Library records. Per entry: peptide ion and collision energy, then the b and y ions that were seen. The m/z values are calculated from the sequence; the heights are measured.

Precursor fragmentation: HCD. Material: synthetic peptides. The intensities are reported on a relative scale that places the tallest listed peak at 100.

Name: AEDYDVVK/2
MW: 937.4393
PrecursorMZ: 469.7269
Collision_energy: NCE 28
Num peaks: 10
147.113 9 y1
201.087 43 b2
246.181 18 y2
312.174 2 y5++
316.114 8 b3
345.250 8 y3
460.277 9 y4
623.340 19 y5
738.367 100 y6
867.409 15 y7

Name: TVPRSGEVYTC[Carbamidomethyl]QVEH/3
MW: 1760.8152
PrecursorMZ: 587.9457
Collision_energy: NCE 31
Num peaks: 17
156.077 25 y1
201.123 23 b2
285.119 10 y2
336.642 2 y5++
384.188 5 y3
387.166 6 y6++
468.698 3 y7++
512.246 5 y4
598.331 2 b6
672.277 13 y5
727.373 14 b7
773.325 24 y6
781.357 100 y13++
826.442 18 b8
936.388 6 y7
989.505 5 b9
1250.583 1 b11

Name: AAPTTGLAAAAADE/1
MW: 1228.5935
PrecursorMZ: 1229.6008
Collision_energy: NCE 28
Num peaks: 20
240.134 2 b3
263.087 3 y2
334.124 2 y3
341.182 3 b4
405.162 4 y4
476.199 5 y5
499.251 10 b6
547.236 5 y6
612.335 83 b7
618.273 9 y7
683.372 100 b8
731.357 2 y8
754.409 96 b9
788.378 4 y9
825.446 75 b10
889.426 3 y10
896.484 41 b11
967.521 14 b12
1082.548 4 b13
1087.527 31 y12

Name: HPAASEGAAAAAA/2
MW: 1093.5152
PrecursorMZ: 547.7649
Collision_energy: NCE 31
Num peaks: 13
161.092 25 y2
232.129 8 y3
235.119 4 b2
361.167 30 b8++
377.193 3 b4
396.685 100 b9++
432.204 57 b10++
467.723 11 b11++
650.289 7 b7
721.326 36 b8
792.363 52 b9
863.401 31 b10
934.438 22 b11

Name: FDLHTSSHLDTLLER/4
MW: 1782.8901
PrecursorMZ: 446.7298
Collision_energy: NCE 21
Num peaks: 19
175.119 10 y1
209.126 12 y3++
257.126 4 b4++
263.103 8 b2
304.162 27 y2
385.181 20 b10+++
417.246 61 y3
418.863 10 b11+++
463.212 6 b8++
470.244 12 y12+++
507.939 24 y13+++
530.330 8 y4
546.281 100 y14+++
577.267 20 b10++
627.791 53 b11++
631.377 14 y5
636.333 8 y11++
684.333 12 b12++
746.404 14 y6

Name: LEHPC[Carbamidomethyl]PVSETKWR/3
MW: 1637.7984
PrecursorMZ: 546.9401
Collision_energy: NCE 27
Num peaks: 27
175.119 4 y1
243.134 10 b2
295.674 17 y4++
319.142 4 b5++
361.198 10 y2
367.668 6 b6++
380.193 46 b3
403.711 19 y6++
417.202 1 b7++
460.718 3 b8++
489.293 8 y3
501.772 9 y8++
581.787 10 y9++
590.341 16 y4
630.314 100 y10++
637.276 19 b5
698.843 25 y11++
719.383 11 y5
763.364 3 y12++
806.416 41 y6
833.397 7 b7
905.484 2 y7
920.429 2 b8
1002.537 25 y8
1049.472 6 b9
1150.520 2 b10
1162.567 1 y9

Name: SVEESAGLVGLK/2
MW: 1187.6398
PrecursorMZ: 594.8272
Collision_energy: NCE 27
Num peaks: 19
147.113 9 y1
187.108 61 b2
260.197 2 y2
316.150 16 b3
317.218 18 y3
372.734 3 y8++
416.287 13 y4
445.193 6 b4
501.777 5 y10++
529.371 4 y5
532.225 2 b5
551.311 2 y11++
586.392 35 y6
657.429 22 y7
744.461 50 y8
872.436 2 b9
873.504 48 y9
929.457 2 b10
1002.547 100 y10

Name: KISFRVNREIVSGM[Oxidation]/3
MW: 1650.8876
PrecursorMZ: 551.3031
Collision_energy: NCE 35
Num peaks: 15
166.053 65 y1
223.075 32 y2
242.186 6 b2
310.107 14 y3
409.175 3 y4
501.304 3 b8++
565.825 19 b9++
622.367 16 b10++
662.346 5 y11++
671.901 19 b11++
705.862 100 y12++
715.417 19 b12++
743.928 49 b13++
762.404 76 y13++
921.446 2 y8

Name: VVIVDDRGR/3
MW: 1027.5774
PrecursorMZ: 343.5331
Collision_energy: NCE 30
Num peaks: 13
175.119 5 y1
194.624 29 y3++
199.144 10 b2
232.140 6 y2
252.138 68 y4++
309.651 9 y5++
359.186 30 y6++
388.242 4 y3
415.728 100 y7++
465.262 37 y8++
503.268 3 y4
618.295 4 y5
717.364 3 y6

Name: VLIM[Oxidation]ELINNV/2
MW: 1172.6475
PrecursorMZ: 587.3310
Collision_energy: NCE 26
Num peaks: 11
118.086 14 y1
213.160 26 b2
232.129 38 y2
326.244 8 b3
346.172 23 y3
473.279 16 b4
602.322 37 b5
715.406 100 b6
828.490 55 b7
942.533 18 b8
1056.576 9 b9